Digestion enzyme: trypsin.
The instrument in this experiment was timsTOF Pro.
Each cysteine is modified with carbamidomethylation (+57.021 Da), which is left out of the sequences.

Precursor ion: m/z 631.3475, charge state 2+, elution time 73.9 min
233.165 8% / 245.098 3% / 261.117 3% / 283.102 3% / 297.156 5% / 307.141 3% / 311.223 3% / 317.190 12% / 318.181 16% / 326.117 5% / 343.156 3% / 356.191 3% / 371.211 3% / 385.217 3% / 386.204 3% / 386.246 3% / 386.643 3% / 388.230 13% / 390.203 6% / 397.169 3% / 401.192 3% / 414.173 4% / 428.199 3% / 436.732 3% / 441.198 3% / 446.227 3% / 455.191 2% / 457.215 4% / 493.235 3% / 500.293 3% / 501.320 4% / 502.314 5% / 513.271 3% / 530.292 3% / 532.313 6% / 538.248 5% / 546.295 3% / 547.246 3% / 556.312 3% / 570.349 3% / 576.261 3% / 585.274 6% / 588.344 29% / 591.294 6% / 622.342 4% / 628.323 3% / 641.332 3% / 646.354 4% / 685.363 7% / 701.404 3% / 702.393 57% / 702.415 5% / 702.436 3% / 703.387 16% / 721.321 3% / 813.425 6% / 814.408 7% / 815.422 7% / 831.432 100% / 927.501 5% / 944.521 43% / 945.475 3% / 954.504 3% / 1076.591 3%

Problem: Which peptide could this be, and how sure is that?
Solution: GLFLENSLAAAR - high

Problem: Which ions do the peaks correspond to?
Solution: [(317.190, "y3"), (388.230, "y4"), (501.320, "y5"), (588.344, "y6"), (702.393, "y7"), (831.432, "y8"), (944.521, "y9"), (546.295, "y10^2+"), (318.181, "b3"), (685.363, "y7-NH3"), (813.425, "y8-H2O"), (814.408, "y8-NH3"), (927.501, "b9-H2O"), (622.342, "p-H2O^2+"), (386.204, "internal NSLA"), (390.203, "internal FLE")]

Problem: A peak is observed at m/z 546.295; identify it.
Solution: The ion at m/z 546.295 is y10^2+, corresponding to the last 10 residues (FLENSLAAAR), charge 2+.

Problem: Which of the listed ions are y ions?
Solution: y3, y4, y5, y6, y7, y8, y9 and y10.